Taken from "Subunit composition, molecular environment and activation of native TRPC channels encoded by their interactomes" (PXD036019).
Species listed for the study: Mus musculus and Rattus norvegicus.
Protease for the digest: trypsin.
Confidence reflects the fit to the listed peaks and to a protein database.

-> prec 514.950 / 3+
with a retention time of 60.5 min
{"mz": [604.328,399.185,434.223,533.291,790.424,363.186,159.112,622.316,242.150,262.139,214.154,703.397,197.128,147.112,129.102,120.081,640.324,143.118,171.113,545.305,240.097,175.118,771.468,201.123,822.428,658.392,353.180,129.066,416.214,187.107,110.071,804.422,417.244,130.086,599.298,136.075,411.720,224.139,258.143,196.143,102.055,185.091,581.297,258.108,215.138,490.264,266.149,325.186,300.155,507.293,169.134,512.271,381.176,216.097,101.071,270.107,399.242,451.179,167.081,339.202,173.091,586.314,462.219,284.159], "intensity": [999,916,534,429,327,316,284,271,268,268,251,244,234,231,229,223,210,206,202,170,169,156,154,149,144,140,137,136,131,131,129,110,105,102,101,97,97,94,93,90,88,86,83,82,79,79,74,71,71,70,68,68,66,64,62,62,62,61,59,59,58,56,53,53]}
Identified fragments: 604.328 -> y(6); 399.185 -> internal-PSVD; 434.223 -> y(4); 533.291 -> y(5); 790.424 -> y(8); 363.186 -> y(3); 159.112 -> internal-SV-CO; 622.316 -> b(6)-H2O; 242.150 -> b(2); 262.139 -> y(2); 214.154 -> a(2); 703.397 -> y(7); 147.112 -> y(1); 129.102 -> y(1)-H2O; 640.324 -> b(6); 143.118 -> internal-VA-CO; 171.113 -> internal-VA; 201.123 -> internal-IS; 822.428 -> b(8)-H2O; 416.214 -> y(4)-H2O; 187.107 -> internal-SV; 130.086 -> y(1)-NH3; 599.298 -> internal-PSVDIS; 224.139 -> b(2)-H2O; 258.143 -> y(5)-H2O^2; 185.091 -> internal-PS; 266.149 -> internal-PSV-H2O; 507.293 -> b(5)-H2O; 512.271 -> internal-PSVDI; 101.071 -> a(1); 167.081 -> internal-PS-H2O; 339.202 -> b(3); 173.091 -> y(3)-H2O^2; 586.314 -> y(6)-H2O; 284.159 -> internal-PSV
Rank 1: QLPSVDISVAVATDK
Confidence: firm, 99%
Also possible: -
Intensity explained: 71% | Organism: Mus musculus | Precursor neutral mass: 1541.828 Da